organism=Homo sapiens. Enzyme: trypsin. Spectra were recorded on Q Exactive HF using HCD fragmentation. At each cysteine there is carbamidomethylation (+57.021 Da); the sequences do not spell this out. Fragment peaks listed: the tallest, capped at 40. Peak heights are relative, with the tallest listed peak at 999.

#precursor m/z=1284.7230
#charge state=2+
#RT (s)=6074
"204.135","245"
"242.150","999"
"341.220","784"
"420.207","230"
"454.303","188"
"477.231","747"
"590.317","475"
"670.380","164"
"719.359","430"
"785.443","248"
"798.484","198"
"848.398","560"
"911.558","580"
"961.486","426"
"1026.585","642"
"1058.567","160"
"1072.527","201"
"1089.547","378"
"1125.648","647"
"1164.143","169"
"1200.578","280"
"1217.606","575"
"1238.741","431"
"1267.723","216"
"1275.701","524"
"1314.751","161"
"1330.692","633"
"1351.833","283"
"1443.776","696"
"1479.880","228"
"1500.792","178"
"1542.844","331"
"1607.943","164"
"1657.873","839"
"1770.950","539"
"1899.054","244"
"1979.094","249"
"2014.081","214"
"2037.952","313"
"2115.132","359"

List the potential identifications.
IQVLTDKIDVLLQQIEELGSEGK
Assignment confidence: 99%

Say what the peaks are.
204.135 = y2; 242.150 = b2; 341.220 = b3; 420.207 = y4; 454.303 = b4; 477.231 = y5; 590.317 = y6; 670.380 = b6; 719.359 = y7; 798.484 = b7; 848.398 = y8; 911.558 = b8; 961.486 = y9; 1026.585 = b9; 1072.527 = y10-NH3; 1089.547 = y10; 1125.648 = b10; 1164.143 = y21 2+; 1200.578 = y11-NH3; 1217.606 = y11; 1238.741 = b11; 1275.701 = precursor-H2O 2+; 1330.692 = y12; 1351.833 = b12; 1443.776 = y13; 1479.880 = b13; 1542.844 = y14; 1607.943 = b14; 1657.873 = y15; 1770.950 = y16; 1899.054 = y17; 1979.094 = b17; 2014.081 = y18; 2115.132 = y19

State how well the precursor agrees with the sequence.
Theoretical m/z = 1284.7102, thus error = +10.0 ppm.

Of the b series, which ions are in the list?
b2, b3, b4, b6, b7, b8, b9, b10, b11, b12, b13, b14 and b17.